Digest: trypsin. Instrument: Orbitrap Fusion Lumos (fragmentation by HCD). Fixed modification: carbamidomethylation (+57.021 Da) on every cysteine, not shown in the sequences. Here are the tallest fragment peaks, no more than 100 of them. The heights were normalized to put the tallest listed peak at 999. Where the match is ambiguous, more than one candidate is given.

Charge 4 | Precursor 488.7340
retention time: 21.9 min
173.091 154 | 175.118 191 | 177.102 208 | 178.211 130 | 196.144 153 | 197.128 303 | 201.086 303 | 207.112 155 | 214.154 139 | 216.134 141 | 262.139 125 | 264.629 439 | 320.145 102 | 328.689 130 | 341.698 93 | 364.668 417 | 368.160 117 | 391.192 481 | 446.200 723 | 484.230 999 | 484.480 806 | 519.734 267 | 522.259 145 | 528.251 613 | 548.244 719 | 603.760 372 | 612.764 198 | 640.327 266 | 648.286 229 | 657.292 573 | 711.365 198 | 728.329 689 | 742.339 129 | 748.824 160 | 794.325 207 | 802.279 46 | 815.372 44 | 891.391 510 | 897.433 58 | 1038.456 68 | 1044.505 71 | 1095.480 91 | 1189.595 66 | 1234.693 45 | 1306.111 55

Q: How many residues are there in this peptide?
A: It contains 17 residues.

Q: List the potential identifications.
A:
1. QLSKAEAEGFYAEHSER (99%)

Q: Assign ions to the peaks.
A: 175.118 is y1+, 391.192 is y3+, 528.251 is y4+, 264.629 is y4++, 657.292 is y5+, 728.329 is y6+, 364.668 is y6++, 891.391 is y7+, 446.200 is y7++, 1038.456 is y8+, 519.734 is y8++, 1095.480 is y9+, 548.244 is y9++, 612.764 is y10++, 648.286 is y11++, 320.145 is y5-H2O++, 603.760 is y10-H2O++, 640.327 is b6-NH3+, 711.365 is b7-NH3+, 897.433 is b9-NH3+, 1044.505 is b10-NH3+, 522.259 is b10-H2O++, 214.154 is a2+, 484.230 is precursor-H2O++++, 484.480 is precursor-NH3++++, 173.091 is internal AE-CO, 201.086 is internal AE, 216.134 is internal SK, 368.160 is internal GFY